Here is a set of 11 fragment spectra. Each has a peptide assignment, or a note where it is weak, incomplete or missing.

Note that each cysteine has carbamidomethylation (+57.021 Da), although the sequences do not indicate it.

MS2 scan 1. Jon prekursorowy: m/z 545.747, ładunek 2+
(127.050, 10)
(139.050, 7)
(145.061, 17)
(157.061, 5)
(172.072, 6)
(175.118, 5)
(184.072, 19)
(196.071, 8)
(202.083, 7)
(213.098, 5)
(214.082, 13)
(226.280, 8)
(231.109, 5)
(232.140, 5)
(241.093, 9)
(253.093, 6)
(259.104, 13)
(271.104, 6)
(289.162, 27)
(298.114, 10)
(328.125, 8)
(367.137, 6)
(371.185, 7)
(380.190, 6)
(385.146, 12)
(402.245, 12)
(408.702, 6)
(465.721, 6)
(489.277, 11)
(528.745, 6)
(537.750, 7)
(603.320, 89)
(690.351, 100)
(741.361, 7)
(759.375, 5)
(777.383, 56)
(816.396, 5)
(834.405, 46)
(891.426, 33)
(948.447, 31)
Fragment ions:
380.190: y7++
408.702: y8++
465.721: y10++
816.396: y8+
175.118: y1+
759.375: y7+
Ranking:
- CGGGGYGIHGR: 0.85
- none of these: 0.15

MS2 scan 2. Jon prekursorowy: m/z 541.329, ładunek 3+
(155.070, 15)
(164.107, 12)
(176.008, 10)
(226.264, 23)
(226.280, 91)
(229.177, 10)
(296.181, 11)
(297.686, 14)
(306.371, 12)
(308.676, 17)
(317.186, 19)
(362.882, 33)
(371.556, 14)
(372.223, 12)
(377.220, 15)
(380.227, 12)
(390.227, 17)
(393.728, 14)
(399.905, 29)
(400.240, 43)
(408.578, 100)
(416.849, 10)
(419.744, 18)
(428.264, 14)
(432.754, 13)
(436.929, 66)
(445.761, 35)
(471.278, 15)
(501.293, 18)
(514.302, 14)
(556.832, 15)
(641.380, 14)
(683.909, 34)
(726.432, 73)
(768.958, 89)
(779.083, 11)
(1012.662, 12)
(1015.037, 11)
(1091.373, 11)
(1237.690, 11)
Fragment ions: none made
Ranking: no peptide assigned

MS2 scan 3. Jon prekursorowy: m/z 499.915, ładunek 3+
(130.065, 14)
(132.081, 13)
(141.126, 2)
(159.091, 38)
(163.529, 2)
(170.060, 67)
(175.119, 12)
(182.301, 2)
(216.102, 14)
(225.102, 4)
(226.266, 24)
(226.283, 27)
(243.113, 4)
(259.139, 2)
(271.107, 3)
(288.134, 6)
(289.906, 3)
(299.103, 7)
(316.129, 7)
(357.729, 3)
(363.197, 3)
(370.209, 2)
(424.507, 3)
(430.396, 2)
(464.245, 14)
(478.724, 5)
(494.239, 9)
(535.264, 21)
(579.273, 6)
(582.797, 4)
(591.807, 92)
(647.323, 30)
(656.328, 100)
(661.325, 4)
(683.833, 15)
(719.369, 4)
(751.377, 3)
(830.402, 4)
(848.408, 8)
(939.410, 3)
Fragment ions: none made
Ranking: not identified

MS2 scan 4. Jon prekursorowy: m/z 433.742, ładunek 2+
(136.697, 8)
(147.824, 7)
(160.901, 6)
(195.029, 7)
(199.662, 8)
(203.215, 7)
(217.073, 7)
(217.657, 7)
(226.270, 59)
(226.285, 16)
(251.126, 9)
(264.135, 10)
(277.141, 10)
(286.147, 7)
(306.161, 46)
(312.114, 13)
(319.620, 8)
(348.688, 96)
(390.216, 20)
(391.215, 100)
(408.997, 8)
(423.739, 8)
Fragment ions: none made
Ranking: no reliable match

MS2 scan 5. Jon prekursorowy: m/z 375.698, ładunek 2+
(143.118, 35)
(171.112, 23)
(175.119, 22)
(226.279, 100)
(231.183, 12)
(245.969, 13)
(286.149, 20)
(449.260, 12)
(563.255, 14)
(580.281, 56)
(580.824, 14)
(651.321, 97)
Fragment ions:
651.321: y6+
580.281: y5+
143.118: a2+
171.112: b2+
175.119: y1+
563.255: y5-NH3+
Ranking:
- VAANGYR: 0.75
- none of these: 0.25

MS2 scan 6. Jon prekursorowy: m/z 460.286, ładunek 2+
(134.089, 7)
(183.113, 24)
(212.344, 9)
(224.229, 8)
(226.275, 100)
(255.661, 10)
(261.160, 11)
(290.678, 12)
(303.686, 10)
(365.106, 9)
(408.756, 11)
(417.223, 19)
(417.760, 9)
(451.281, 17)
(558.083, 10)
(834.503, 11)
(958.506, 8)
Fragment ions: none made
Ranking: no peptide assigned

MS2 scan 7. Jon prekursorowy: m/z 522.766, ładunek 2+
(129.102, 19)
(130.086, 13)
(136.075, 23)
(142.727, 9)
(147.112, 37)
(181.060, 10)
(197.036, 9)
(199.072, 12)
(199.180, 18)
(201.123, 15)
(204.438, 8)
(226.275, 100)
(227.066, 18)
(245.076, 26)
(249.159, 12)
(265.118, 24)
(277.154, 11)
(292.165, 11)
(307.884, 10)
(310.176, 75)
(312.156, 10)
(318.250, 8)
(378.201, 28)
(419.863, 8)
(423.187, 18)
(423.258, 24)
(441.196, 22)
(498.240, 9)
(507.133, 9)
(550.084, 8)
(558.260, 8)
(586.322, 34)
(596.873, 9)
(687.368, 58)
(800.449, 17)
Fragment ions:
310.176: y2+
147.112: y1+
423.258: y3+
265.118: b2+
136.075: Imm-Y
129.102: y1-H2O+
130.086: y1-NH3+
292.165: y2-H2O+
Ranking:
- YTEEVIYK: 0.60
- none of these: 0.40

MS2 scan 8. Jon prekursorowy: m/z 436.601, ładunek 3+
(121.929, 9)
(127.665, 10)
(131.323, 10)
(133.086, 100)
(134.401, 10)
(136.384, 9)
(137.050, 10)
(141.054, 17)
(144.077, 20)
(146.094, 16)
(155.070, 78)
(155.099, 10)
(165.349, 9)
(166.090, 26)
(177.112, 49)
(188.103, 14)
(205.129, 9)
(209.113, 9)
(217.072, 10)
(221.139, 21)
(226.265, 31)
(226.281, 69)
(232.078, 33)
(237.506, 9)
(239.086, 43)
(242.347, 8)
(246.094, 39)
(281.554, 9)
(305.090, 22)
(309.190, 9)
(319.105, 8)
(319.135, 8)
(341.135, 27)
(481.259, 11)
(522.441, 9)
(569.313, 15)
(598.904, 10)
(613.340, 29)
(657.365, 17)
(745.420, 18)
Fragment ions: none made
Ranking: no peptide assigned

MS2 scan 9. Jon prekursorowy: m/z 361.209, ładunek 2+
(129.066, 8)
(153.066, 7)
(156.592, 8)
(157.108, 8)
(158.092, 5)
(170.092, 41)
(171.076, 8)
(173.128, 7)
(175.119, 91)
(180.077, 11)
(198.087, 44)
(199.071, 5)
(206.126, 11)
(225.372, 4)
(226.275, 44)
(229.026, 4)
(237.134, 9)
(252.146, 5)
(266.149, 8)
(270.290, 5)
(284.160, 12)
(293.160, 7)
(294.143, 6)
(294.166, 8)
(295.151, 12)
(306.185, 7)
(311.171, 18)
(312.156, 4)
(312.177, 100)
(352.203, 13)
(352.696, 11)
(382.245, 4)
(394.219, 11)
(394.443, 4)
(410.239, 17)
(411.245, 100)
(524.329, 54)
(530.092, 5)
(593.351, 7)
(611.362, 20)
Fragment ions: none made
Ranking: unidentified

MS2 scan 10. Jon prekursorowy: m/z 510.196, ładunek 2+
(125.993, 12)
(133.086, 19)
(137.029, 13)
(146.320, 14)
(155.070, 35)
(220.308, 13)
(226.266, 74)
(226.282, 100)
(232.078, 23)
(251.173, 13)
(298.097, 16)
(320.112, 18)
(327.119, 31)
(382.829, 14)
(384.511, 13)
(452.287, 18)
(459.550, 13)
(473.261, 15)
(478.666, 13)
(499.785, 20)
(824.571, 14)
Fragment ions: none made
Ranking: no confident match

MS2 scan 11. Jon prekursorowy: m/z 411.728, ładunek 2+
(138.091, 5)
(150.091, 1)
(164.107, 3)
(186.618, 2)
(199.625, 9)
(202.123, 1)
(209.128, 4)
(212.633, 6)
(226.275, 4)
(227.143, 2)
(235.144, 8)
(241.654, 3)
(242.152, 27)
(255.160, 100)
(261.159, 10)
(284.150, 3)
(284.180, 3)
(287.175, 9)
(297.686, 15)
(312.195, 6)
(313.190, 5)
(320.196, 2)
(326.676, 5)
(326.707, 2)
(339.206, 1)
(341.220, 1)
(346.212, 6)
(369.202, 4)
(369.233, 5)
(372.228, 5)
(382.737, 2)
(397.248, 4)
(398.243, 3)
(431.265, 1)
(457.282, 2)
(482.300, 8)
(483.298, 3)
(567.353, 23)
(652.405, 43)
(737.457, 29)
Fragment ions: none made
Ranking: not identified

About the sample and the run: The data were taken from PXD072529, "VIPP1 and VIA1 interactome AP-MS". The study covers Synechocystis sp. PCC 6803 and Chlamydomonas reinhardtii. The sample: extract: co-immunoprecipitation eluate, in-gel trypsin digest. The proteins underwent trypsin digestion. Fragmentation was carried out by HCD.